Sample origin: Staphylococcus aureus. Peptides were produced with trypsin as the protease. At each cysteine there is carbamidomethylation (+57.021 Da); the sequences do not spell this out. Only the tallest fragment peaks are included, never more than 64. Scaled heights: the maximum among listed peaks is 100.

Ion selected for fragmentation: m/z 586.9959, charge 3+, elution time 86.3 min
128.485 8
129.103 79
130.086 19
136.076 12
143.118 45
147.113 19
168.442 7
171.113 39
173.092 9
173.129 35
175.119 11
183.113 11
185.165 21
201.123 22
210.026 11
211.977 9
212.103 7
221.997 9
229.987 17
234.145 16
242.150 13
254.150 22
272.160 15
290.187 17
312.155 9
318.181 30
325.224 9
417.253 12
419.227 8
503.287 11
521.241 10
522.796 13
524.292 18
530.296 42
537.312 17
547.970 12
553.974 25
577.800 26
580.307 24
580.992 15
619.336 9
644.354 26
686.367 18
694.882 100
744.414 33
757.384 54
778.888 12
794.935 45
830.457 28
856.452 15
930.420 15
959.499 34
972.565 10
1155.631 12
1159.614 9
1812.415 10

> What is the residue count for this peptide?
Peptide length = 16 residues.

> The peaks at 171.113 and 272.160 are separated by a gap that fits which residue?
The spacing of 101.047 matches threonine (T), whose residue mass is 101.048.

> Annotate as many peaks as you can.
147.113 y1 +K, 234.145 y2 +S, 419.227 y4 +AN, 522.796 y9^2+, 1159.614 y10 +D, 580.307 y10^2+, 644.354 y11^2+ +K, 694.882 y12^2+ +T, 744.414 y13^2+ +V, 794.935 y14^2+ +T, 530.296 y14^3+, 830.457 y15^2+ +A, 553.974 y15^3+, 171.113 b2 +VA, 272.160 b3 +T, 129.103 y1-H2O, 130.086 y1-NH3, 686.367 y12-NH3^2+, 254.150 b3-H2O, 143.118 a2, 580.992 precursor-H2O^3+, 173.092 AT internal, 173.129 TV-CO internal, 183.113 TV-H2O internal, 201.123 TV internal

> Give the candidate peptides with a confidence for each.
* VATVTKDQVREIANSK (confidence 0.99)